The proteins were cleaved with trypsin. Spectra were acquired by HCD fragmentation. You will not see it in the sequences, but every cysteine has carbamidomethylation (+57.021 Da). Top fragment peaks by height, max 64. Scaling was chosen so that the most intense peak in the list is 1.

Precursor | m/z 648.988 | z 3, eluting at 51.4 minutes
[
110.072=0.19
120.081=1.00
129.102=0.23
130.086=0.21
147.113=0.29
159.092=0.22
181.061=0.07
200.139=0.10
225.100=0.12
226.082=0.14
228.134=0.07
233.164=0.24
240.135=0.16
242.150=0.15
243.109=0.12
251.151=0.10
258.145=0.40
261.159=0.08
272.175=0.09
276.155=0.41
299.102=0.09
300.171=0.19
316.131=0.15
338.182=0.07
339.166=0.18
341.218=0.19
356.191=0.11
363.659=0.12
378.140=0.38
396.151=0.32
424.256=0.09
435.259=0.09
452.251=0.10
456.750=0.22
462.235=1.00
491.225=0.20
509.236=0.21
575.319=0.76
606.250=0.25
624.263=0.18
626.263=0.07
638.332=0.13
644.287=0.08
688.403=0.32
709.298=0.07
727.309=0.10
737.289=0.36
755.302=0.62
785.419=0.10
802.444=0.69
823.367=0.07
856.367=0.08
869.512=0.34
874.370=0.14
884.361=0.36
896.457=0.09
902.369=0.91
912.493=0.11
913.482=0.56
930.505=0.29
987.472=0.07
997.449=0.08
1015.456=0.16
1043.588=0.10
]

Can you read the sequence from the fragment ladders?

The precursor is at m/z 648.988, its charge is 3+, and its neutral mass is 1943.942 Da.

Reading from the C-terminal end, the y series starts at water plus a proton (19.018):
y1 147.113: +128.095 = K
y2 276.155: +129.042 = E
y3 462.235: +186.080 = W
y4 575.319: +113.084 = L/I
y5 688.403: +113.084 = L/I
y6 802.444: +114.041 = N
y7 930.505: +128.061 = Q
y8 1043.588: +113.083 = L/I
Gap from the last y ion to MH+: 901.36 = a gap, left open

For the b series, read from the N-terminus and start from a proton (1.007):
b? 396.151: +395.144 = a gap, left open
b? 509.236: +113.085 = L/I
b? 624.263: +115.027 = maybe D
b? 755.302: +131.039 = M
b? 902.369: +147.067 = F
b? 1015.456: +113.087 = L/I

Reading, N- to C-terminus: [395.144 Da]L[115.027 Da]MFLQNLLWEK (unresolved stretches are given as masses). I and L are not distinguished.

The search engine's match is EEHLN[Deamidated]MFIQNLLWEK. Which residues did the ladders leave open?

The gap of 395.144 is EEH, calculated 395.144.
The gap of 115.027 is N[Deamidated], calculated 115.027.
The whole peptide comes to 1943.945 Da, against 1943.942 measured.

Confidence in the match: firm, 99%
Matched peaks:
110.072  immonium H
120.081  immonium F
129.102  y1-H2O
130.086  y1-NH3
147.113  y1
159.092  immonium W
200.139  internal NL-CO
228.134  internal NL
233.164  internal FI-CO
242.150  internal IQ
243.109  internal QN
251.151  internal HL
258.145  y2-H2O
261.159  internal FI
272.175  internal LW-CO
276.155  y2
300.171  internal LW
316.131  internal WE
341.218  internal NLL
356.191  internal IQN
378.140  b3-H2O
396.151  b3
456.750  y7-H2O++
462.235  y3
491.225  b4-H2O
509.236  b4
575.319  y4
606.250  b5-H2O
624.263  b5
688.403  y5
727.309  a6
737.289  b6-H2O
755.302  b6
785.419  y6-NH3
802.444  y6
884.361  b7-H2O
902.369  b7
912.493  y7-H2O
913.482  y7-NH3
930.505  y7
997.449  b8-H2O
1015.456  b8
1043.588  y8